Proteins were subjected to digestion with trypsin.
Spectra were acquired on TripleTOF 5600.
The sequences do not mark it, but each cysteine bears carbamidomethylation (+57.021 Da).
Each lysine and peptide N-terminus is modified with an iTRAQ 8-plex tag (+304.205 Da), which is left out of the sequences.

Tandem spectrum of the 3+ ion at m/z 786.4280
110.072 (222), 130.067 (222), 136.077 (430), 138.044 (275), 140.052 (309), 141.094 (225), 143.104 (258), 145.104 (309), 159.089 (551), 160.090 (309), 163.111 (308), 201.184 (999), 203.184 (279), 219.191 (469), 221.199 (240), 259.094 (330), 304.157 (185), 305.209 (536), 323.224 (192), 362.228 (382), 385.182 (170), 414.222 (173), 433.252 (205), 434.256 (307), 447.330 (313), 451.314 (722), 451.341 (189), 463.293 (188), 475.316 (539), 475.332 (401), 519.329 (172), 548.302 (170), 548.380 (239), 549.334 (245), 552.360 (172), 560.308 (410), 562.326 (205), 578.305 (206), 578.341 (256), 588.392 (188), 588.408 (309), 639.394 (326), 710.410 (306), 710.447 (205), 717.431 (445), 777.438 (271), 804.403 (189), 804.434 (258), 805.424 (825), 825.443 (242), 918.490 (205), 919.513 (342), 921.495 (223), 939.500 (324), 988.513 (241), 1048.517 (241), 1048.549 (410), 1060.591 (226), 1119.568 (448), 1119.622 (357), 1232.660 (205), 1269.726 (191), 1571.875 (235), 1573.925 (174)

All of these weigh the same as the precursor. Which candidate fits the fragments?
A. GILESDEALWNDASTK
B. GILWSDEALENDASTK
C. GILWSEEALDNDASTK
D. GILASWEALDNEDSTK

It is A, GILESDEALWNDASTK.

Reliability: very high, 99%
Ions assigned: 451.314 -> y1, 159.089 -> immonium W, 475.316 -> b2, 305.209 -> cleaved tag, 1119.568 -> b8, 717.431 -> b4, 1048.549 -> b7, 362.228 -> b1, 919.513 -> b6, 639.394 -> y3, 939.500 -> y6, 447.330 -> a2, 588.408 -> b3, 825.443 -> y5, 921.495 -> y6-H2O, 710.447 -> y4, 1232.660 -> b9, 552.360 -> y2